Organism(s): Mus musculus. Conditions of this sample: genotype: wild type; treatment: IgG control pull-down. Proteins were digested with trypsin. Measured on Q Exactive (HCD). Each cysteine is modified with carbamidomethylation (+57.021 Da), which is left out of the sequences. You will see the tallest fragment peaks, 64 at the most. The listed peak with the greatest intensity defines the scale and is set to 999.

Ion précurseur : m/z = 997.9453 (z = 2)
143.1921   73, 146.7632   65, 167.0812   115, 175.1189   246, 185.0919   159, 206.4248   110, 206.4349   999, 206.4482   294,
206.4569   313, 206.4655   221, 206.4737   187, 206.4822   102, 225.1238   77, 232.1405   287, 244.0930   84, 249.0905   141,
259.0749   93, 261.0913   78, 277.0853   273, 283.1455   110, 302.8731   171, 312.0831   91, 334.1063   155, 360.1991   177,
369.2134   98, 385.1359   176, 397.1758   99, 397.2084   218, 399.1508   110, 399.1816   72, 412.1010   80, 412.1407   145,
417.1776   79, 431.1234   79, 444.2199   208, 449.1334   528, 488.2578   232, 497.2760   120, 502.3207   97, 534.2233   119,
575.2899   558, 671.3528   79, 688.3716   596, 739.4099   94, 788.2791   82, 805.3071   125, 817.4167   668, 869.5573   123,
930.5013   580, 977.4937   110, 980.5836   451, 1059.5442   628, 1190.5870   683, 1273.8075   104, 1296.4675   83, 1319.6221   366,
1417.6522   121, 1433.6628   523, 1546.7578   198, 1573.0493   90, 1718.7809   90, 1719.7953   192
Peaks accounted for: 175.12 -> y1 | 360.20 -> y3 | 488.26 -> y4 | 575.29 -> y5 | 688.37 -> y6 | 817.42 -> y7 | 930.50 -> y8 | 1059.54 -> y9 | 1190.59 -> y10 | 1319.62 -> y11 | 1433.66 -> y12 | 1546.76 -> y13 | 277.09 -> b2 | 334.11 -> b3 | 449.13 -> b4 | 805.31 -> b7 | 671.35 -> y6-NH3 | 259.07 -> b2-H2O | 385.14 -> b4-CH4SO | 431.12 -> b4-H2O | 788.28 -> b7-NH3 | 249.09 -> a2 | 244.09 -> int(NE) | 261.09 -> int(EM)
Proposed peptide: M[+15.9949]EGDLNEMEIQ[+0.9840]LSQANR
Confidence in the match: 99%
PTMs: oxidation on M1 and deamidation on Q11
Chemical formula: C79H131N23O33S2
Bonds covered: 14 of 16
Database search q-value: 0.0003
Residues whose order the peaks leave open: M1-E2, A15-N16